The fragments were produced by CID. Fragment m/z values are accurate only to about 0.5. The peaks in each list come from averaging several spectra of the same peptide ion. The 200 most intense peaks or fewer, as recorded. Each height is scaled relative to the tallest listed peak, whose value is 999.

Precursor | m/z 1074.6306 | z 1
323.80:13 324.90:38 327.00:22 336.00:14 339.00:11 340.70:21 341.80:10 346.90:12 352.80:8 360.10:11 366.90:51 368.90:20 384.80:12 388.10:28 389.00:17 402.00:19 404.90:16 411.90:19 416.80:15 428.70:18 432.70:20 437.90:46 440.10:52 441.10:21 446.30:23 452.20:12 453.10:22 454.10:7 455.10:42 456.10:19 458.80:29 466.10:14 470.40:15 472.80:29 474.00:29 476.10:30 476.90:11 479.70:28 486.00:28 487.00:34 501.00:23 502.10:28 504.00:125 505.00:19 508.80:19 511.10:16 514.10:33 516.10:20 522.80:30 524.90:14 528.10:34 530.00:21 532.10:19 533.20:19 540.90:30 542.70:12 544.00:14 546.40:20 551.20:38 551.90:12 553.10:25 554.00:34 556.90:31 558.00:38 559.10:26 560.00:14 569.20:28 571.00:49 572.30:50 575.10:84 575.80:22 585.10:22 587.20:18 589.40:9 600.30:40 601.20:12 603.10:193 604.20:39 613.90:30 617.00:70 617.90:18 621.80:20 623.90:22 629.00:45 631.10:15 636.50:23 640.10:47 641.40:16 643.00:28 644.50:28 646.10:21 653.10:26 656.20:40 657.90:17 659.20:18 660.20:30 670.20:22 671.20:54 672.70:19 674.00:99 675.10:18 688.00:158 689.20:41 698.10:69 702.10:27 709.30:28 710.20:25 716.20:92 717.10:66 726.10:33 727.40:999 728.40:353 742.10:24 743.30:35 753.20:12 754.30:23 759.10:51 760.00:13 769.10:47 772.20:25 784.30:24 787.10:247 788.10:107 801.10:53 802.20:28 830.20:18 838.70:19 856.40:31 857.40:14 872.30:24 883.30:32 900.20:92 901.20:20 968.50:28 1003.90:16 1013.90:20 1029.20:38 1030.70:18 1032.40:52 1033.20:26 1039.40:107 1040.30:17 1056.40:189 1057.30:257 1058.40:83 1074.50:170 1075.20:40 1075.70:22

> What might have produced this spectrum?
1) AFEGVVIAIR (0.99)

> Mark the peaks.
727.40 y7, 504.00 b5, 603.10 b6, 716.20 b7, 787.10 b8, 900.20 b9, 575.10 a6, 1056.40 precursor-H2O, 505.00 b5 iso1, 604.20 b6 iso1, 728.40 y7 iso1, 788.10 b8 iso1, 901.20 b9 iso1

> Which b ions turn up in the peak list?
b5, b6, b7, b8 and b9.

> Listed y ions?
y7.

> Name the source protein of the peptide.
Large ribosomal subunit protein bL19 (rplS, P0A7K6), residues 42 to 51.